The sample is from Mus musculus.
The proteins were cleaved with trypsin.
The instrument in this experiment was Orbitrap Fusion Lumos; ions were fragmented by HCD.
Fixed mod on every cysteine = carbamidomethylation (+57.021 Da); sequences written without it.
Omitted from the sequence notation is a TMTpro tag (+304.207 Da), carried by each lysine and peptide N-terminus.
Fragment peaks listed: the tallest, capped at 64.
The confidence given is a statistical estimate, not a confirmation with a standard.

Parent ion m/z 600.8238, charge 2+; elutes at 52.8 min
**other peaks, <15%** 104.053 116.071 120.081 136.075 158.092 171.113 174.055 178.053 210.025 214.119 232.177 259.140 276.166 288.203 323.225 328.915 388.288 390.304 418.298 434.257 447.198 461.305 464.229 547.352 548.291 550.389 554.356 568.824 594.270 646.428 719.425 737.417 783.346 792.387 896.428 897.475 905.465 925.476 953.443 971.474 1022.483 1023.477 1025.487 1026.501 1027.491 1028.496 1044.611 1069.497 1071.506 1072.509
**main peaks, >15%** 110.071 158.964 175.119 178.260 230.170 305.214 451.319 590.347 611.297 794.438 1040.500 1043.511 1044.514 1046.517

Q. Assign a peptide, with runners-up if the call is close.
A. IGDFGMTR
Reliability: 99%

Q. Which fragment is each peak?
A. 175.12 -> y1, 276.17 -> y2, 464.23 -> y4, 611.30 -> y5, 783.35 -> y7, 418.30 -> b1, 590.35 -> b3, 737.42 -> b4, 794.44 -> b5, 925.48 -> b6, 158.09 -> y1-NH3, 259.14 -> y2-NH3, 447.20 -> y4-NH3, 594.27 -> y5-NH3, 390.30 -> a1, 104.05 -> Imm-M, 120.08 -> Imm-F, 305.21 -> cleaved tag

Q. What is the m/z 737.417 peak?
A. That's b4 at m/z 737.417, in other words the first 4 residues (IGDF), charge 1+.

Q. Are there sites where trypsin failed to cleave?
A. Missed cleavages: none.

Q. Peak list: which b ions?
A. b1, b3, b4, b5 and b6.